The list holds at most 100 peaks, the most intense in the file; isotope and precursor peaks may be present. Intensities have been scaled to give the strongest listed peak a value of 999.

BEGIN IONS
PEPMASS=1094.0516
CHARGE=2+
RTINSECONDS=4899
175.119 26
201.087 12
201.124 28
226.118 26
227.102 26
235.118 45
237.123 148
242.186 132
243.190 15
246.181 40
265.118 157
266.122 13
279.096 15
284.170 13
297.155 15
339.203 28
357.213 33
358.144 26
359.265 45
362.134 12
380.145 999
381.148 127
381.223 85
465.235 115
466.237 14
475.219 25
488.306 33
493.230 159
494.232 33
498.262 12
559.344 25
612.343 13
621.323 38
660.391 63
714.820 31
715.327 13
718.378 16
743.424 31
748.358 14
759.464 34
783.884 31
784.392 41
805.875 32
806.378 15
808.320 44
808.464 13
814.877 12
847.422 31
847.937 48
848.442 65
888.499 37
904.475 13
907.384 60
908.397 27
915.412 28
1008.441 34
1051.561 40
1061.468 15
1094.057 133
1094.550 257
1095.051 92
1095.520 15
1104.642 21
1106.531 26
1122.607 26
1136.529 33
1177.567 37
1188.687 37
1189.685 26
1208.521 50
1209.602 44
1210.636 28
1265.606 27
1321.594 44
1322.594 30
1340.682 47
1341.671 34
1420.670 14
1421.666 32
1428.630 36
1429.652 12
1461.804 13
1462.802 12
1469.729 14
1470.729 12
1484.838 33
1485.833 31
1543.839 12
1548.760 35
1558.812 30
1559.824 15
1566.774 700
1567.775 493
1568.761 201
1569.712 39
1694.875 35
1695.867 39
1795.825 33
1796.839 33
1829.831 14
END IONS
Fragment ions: 246.181 = y2 +VK, 359.265 = y3 +L, 488.306 = y4 +E, 559.344 = y5 +A, 660.391 = y6 +T, 759.464 = y7 +V, 888.499 = y8 +E, 1051.561 = y9 +Y, 1122.607 = y10 +A, 1340.682 = y12 +MS, 1469.729 = y13 +E, 1566.774 = y14 +P, 783.884 = y14^2, 1694.875 = y15 +K, 847.937 = y15^2, 904.475 = y16^2 +L, 265.118 = b2 +TY, 380.145 = b3 +D, 493.230 = b4 +L, 621.323 = b5 +K, 718.378 = b6 +P, 847.422 = b7 +E, 1136.529 = b10 +MSA, 1428.630 = b12 +YE, 714.820 = b12^2, 814.877 = b14^2 +VT, 1548.760 = y14-H2O, 362.134 = b3-H2O, 475.219 = b4-H2O, 805.875 = b14-H2O^2, 237.123 = a2, 465.235 = a4, 201.087 = internal-AE, 201.124 = internal-VT, 227.102 = internal-PE, 242.186 = internal-LK, 279.096 = internal-YD, 357.213 = internal-DLK, 358.144 = internal-PEM, 243.190 = internal-LK+i, 266.122 = b2+i, 381.148 = b3+i, 466.237 = a4+i, 494.232 = b4+i, 715.327 = b12^2+i, 784.392 = y14^2+i, 806.378 = b14-H2O^2+i, 848.442 = y15^2+i, 1470.729 = y13+i, 1567.775 = y14+i, 1695.867 = y15+i
Best candidate: TYDLKPEMSAYEVTAELVK
Chance of being right: 0.99
Other contenders: -
Mods: none | Molecular formula: C98H155N21O33S | Explained intensity: 69% | Bond coverage: 15 of 18 | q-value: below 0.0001 | Organism: Myxococcus xanthus | Observed mass: 2186.089 Da

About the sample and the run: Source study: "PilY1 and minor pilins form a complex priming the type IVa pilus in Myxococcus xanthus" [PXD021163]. Source organism: Myxococcus xanthus DK 1622. Conditions of this sample: strain: DK1622 derivative. The proteins had been digested by trypsin. Recorded on Q Exactive.